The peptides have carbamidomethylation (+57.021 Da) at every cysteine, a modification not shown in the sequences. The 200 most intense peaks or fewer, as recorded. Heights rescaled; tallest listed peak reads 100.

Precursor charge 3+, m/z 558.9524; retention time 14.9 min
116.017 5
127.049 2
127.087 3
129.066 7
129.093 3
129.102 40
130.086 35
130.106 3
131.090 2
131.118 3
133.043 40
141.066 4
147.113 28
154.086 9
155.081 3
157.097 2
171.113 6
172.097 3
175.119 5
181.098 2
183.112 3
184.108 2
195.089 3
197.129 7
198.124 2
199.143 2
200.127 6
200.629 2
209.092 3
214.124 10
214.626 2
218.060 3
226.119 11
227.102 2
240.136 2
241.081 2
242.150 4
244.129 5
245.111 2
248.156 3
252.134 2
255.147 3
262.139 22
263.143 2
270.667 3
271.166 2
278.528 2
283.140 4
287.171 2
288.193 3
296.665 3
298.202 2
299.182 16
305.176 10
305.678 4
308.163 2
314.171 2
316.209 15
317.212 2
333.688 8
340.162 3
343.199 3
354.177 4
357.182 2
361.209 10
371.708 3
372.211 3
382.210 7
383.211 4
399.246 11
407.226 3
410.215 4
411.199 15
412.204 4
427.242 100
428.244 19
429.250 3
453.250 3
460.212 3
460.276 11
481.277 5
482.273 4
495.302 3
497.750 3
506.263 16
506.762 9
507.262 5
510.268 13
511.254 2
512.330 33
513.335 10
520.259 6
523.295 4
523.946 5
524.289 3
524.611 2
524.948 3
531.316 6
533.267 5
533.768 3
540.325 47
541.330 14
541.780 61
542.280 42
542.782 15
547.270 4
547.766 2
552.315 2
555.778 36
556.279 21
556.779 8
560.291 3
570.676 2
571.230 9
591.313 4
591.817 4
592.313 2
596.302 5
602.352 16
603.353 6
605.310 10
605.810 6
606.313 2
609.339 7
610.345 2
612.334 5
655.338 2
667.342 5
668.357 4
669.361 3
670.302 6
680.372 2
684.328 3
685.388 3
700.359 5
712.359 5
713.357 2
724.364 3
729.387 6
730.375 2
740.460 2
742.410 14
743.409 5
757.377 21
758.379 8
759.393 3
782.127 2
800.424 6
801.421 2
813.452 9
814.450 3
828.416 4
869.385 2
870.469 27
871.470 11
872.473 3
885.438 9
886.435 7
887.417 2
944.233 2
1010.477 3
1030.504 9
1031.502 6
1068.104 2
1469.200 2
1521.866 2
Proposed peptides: no reliable match
Measured neutral mass: 1673.835 Da

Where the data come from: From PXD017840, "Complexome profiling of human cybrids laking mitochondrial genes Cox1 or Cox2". Sampled organism(s): Homo sapiens. The protease here was trypsin. MS instrument: Q Exactive | fragmentation: HCD.